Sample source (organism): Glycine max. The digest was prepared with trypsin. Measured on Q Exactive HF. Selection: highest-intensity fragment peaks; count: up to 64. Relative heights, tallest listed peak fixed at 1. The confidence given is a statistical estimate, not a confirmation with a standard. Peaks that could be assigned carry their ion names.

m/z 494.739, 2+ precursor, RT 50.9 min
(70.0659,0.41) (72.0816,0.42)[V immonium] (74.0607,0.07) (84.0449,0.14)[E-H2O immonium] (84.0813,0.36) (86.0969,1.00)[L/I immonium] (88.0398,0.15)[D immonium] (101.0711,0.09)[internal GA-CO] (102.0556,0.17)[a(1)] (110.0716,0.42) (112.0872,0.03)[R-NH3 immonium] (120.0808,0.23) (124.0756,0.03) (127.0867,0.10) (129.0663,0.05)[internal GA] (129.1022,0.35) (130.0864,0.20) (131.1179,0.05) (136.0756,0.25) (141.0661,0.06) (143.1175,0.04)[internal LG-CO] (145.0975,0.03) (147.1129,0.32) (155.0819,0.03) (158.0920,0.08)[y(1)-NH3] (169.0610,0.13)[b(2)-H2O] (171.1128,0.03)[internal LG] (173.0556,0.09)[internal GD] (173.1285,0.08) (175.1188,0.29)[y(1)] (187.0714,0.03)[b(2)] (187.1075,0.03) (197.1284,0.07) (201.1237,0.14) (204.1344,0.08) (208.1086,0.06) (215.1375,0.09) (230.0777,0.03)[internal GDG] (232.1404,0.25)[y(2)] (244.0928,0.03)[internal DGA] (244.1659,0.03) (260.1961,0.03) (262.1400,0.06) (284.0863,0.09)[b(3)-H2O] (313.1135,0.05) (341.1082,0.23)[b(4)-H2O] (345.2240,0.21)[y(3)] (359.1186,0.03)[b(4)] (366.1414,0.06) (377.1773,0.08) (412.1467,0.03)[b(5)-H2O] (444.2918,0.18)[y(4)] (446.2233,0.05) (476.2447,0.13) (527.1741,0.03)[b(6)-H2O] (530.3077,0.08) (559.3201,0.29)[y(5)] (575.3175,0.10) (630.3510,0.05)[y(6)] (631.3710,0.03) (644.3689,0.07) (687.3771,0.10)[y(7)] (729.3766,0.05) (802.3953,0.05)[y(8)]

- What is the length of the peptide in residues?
  The peptide has 10 residues.

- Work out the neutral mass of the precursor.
  From (m/z − 1.00728) × 2 we get 987.463 Da.

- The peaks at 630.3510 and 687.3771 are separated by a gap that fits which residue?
  The residue mass of glycine (G) is 57.0215, which matches the gap of 57.0261.

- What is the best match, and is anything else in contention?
  EGDGADVLGR
Estimated probability: 0.99

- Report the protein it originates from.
  asparagine--tRNA ligase (LOC100796860, I1MV15), residues 84 to 93.

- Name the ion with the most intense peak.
  The annotation at m/z 86.0969 is L/I immonium, which stands for the immonium ion of leucine or isoleucine.

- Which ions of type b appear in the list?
  b2 and b4.